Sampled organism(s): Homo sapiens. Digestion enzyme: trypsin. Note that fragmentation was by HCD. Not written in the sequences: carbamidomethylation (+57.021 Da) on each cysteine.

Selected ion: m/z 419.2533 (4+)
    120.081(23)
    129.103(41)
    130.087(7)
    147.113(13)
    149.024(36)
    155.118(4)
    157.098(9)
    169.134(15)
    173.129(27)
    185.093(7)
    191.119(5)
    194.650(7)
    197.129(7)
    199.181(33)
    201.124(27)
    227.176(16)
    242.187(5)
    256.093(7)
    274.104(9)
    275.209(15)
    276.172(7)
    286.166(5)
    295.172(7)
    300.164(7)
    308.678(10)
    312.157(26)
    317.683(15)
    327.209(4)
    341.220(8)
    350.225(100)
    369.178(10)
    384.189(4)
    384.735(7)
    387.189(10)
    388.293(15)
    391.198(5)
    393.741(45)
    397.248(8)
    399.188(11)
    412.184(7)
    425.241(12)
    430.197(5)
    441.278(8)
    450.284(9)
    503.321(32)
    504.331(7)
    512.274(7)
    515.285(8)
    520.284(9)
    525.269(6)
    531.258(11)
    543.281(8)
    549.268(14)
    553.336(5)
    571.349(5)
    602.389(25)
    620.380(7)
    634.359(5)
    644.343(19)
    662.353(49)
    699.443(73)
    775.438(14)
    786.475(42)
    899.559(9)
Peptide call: FKN[+0.9840]GTLILSPVDIKK (confident, 99%)
Monoisotopic mass: 1672.9764 Da
Intensity explained: 83%
Bond coverage: 12 of 14
Protein: 40S small subunit processome assembly factor 1 (FSAF1, Q8NDD1)
Residues: 271-285
Residues the ladder does not order: F1-K2, G4-T5
Peak annotations:
    120.081(23) F immonium
    129.103(41) y1-H2O
    130.087(7) y1-NH3
    147.113(13) y1
    149.024(36) none
    155.118(4) none
    157.098(9) internal SP-CO
    169.134(15) internal PV-CO
    173.129(27) internal LS-CO
    185.093(7) internal SP
    191.119(5) none
    194.650(7) y3^2
    197.129(7) internal PV
    199.181(33) internal LI-CO
    201.124(27) internal LS
    227.176(16) internal LI
    242.187(5) internal IK
    256.093(7) internal N[+0.9840]GT-H2O
    274.104(9) internal N[+0.9840]GT
    275.209(15) y2
    276.172(7) b2
    286.166(5) none
    295.172(7) none
    300.164(7) none
    308.678(10) none
    312.157(26) internal PVD
    317.683(15) none
    327.209(4) none
    341.220(8) y6-H2O^2
    350.225(100) y6^2
    369.178(10) none
    384.189(4) none
    384.735(7) y7-H2O^2
    387.189(10) internal N[+0.9840]GTL
    388.293(15) y3
    391.198(5) b3
    393.741(45) y7^2
    397.248(8) internal LSPV
    399.188(11) internal SPVD
    412.184(7) none
    425.241(12) internal PVDI
    430.197(5) none
    441.278(8) y8-H2O^2
    450.284(9) y8^2
    503.321(32) y4
    504.331(7) none
    512.274(7) none
    515.285(8) none
    520.284(9) none
    525.269(6) none
    531.258(11) b5-H2O
    543.281(8) none
    549.268(14) b5
    553.336(5) internal PVDIK
    571.349(5) none
    602.389(25) y5
    620.380(7) none
    634.359(5) a6
    644.343(19) b6-H2O
    662.353(49) b6
    699.443(73) y6
    775.438(14) b7
    786.475(42) y7
    899.559(9) y8